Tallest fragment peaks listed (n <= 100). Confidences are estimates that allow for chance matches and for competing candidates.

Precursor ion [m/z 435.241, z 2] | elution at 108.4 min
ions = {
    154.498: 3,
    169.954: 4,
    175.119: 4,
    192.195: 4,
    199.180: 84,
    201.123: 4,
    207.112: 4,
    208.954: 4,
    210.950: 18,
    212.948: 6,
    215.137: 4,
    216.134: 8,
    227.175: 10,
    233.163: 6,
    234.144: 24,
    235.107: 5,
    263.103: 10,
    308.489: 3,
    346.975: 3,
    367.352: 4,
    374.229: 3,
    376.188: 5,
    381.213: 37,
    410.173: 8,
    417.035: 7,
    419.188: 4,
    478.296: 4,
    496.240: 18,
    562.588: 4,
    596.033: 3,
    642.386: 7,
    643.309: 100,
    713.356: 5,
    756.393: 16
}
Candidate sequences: {"LIFDFSK": "secure, 99%"}
Intensity explained: 76% | Bonds covered: 5 of 6 | Protein: N-methylhydantoinase B (hyuB, O67754) | Position in protein: 262-268 | Species: Aquifex aeolicus
Assigned peaks:
a(2): 199.180
int. FS-CO: 207.112
y(2)-H2O: 216.134
b(2): 227.175
y(2): 234.144
int. FS: 235.107
int. FD: 263.103
int. IFD: 376.188
y(3): 381.213
int. FDF: 410.173
y(4): 496.240
y(5): 643.309
y(6): 756.393

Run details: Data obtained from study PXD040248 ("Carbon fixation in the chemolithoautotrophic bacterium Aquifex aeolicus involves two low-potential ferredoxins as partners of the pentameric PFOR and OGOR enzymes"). Source species: Aquifex aeolicus. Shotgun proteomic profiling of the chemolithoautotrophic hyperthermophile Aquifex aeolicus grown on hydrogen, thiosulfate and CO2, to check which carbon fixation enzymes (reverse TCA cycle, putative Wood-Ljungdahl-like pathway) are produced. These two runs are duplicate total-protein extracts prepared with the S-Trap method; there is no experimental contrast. Conditions of this sample: strain: VF5; material: cells; medium: SME mineral medium with thiosulfate under H2/CO2; time: late exponential phase; extract: total protein extract (5% SDS), S-Trap digestion. Digestion was done with trypsin. How were the spectra acquired? On Q Exactive, using HCD.